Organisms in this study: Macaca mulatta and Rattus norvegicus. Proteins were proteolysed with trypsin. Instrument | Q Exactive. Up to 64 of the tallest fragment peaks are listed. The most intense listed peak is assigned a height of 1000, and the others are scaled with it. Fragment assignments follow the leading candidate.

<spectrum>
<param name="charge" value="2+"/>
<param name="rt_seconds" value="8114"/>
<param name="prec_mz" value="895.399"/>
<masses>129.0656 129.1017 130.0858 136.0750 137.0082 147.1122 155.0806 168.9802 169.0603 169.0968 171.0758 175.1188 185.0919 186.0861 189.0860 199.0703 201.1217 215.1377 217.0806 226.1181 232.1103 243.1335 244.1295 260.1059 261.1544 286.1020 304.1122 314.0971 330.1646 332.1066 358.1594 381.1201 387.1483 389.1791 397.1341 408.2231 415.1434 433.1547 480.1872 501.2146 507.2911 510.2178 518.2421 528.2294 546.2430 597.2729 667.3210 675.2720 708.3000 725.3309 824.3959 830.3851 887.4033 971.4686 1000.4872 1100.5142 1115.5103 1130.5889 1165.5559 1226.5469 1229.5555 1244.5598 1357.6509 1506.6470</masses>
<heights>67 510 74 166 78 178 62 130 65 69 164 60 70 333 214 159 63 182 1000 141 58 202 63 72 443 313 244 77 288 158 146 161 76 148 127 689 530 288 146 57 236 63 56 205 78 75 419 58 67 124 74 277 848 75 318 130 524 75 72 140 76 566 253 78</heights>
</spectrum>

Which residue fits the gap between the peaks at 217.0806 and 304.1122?
The separation is 87.0316, consistent with serine (S) at residue mass 87.0320.

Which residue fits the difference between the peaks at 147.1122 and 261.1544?
The peaks are 114.0422 apart, matching asparagine (N) with residue mass 114.0429.

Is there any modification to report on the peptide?
Yes, it bears deamidation on Q4 and carbamidomethylation on C11.

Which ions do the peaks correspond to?
  147.11 y(1) +K
  261.15 y(2) +N
  408.22 y(3) +F
  507.29 y(4) +V
  667.32 y(5) +C(+57.02)
  830.39 y(6) +Y
  887.40 y(7) +G
  1000.49 y(8) +L
  1115.51 y(9) +D
  1244.56 y(10) +E
  1357.65 y(11) +L
  217.08 b(2) +TD
  304.11 b(3) +S
  433.15 b(4) +Q(+0.98)
  546.24 b(5) +L
  129.10 y(1)-H2O
  130.09 y(1)-NH3
  244.13 y(2)-NH3
  1226.55 y(10)-H2O
  199.07 b(2)-H2O
  286.10 b(3)-H2O
  415.14 b(4)-H2O
  528.23 b(5)-H2O
  189.09 a(2)
  518.24 a(5)
  215.14 int. Q(+0.98)L-CO
  232.11 int. C(+57.02)V-CO
  243.13 int. Q(+0.98)L
  260.11 int. C(+57.02)V
  314.10 int. DSQ(+0.98)-H2O
  330.16 int. SQ(+0.98)L
  332.11 int. DSQ(+0.98)
  358.16 int. LED
  381.12 int. GYC(+57.02)
  480.19 int. GYC(+57.02)V
  136.08 imm Y

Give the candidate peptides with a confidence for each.
#1 TDSQ(+0.98)LEDLGYC(+57.02)VFNK (confidence 99%)

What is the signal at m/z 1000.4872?
That peak, m/z 1000.4872, is y(8): the last 8 residues (LGYCVFNK), charge 1+.

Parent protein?
Microtubule-associated protein (MAP2, F6Y384, Macaca mulatta), residues 860 to 874; it is shared, with other genes numbering 1.

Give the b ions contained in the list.
b2, b3, b4 and b5.

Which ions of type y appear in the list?
y1, y2, y3, y4, y5, y6, y7, y8, y9, y10 and y11.